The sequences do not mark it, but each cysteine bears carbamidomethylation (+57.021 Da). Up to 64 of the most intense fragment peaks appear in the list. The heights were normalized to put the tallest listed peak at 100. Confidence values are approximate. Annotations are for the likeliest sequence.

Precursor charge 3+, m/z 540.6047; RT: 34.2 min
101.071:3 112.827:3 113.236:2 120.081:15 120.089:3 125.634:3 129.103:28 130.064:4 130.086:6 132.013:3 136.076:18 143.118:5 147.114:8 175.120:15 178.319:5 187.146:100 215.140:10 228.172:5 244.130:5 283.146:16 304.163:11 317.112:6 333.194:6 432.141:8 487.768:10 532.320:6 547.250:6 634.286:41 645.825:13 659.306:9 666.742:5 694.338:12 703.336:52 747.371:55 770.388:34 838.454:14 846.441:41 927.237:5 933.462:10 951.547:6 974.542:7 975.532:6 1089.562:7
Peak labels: 175.120 [y1]; 304.163 [y2]; 547.250 [y4]; 634.286 [y5]; 747.371 [y6]; 846.441 [y7]; 974.542 [y8]; 487.768 [y8^2+]; 1089.562 [y9]; 645.825 [y11^2+]; 703.336 [y12^2+]; 215.140 [b2]; 694.338 [y12-H2O^2+]; 187.146 [a2]; 228.172 [int(KV)]; 244.130 [int(DK)]; 317.112 [int(DSN)]; 432.141 [int(DSND)]
Peptide call: TLDSNDKVLSNEER (0.99)
Modifications: none; Chemical formula: C65H110N20O28; Monoisotopic mass: 1618.7798 Da; Mass error: +7.7 ppm; Intensity explained: 64%; Cleavages seen: 10 of 13; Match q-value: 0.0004; Neutral mass: 1618.792 Da; Stretches of unproven order: T1-L2, S4-N5, N11-E12

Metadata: The proteins were cleaved with trypsin. Instrument and fragmentation method: Orbitrap Fusion Lumos, HCD.